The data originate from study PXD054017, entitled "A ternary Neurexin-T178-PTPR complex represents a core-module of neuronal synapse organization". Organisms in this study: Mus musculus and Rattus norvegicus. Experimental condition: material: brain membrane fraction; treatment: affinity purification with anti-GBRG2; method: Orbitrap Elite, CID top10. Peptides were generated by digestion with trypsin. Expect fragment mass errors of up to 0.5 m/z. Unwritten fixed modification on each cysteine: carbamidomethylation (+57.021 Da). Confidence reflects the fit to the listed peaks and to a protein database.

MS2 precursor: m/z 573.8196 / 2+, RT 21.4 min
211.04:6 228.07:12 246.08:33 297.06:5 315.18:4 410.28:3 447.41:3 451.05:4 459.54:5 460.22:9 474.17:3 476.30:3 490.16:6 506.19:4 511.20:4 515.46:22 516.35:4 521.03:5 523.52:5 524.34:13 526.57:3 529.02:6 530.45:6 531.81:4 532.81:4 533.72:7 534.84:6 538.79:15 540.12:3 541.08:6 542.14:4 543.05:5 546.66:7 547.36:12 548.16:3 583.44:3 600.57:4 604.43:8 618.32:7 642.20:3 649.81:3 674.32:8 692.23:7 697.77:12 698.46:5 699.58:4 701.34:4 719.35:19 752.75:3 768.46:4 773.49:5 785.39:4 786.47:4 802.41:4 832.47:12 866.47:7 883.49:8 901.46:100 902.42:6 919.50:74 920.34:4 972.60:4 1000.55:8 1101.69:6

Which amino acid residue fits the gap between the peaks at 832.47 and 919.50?
Gap: 87.03 | Match: serine (S) | Residue mass: 87.03

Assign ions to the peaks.
246.08 = y2 | 490.16 = y4 | 618.32 = y5 | 719.35 = y6 | 832.47 = y7 | 919.50 = y8 | 460.22 = y8 2+ | 524.34 = y9 2+ | 228.07 = b2 | 315.18 = b3 | 901.46 = b8 | 1000.55 = b9 | 701.34 = y6-H2O | 515.46 = y9-H2O 2+ | 211.04 = b2-NH3 | 297.06 = b3-H2O | 410.28 = b4-H2O | 511.20 = b5-H2O | 768.46 = b7-H2O | 883.49 = b8-H2O | 920.34 = y8 M+1

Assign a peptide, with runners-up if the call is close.
VQSLTKEDVK (0.99)

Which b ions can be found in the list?
b2, b3, b8 and b9.

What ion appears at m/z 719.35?
Ion y6 is the peak at m/z 719.35: the last 6 residues (TKEDVK), charge 1+.

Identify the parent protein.
Excitatory amino acid transporter 1 (Slc1a3, P56564, Mus musculus), residues 33 to 42.

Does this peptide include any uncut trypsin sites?
No cut occurred after K6, so the count is 1.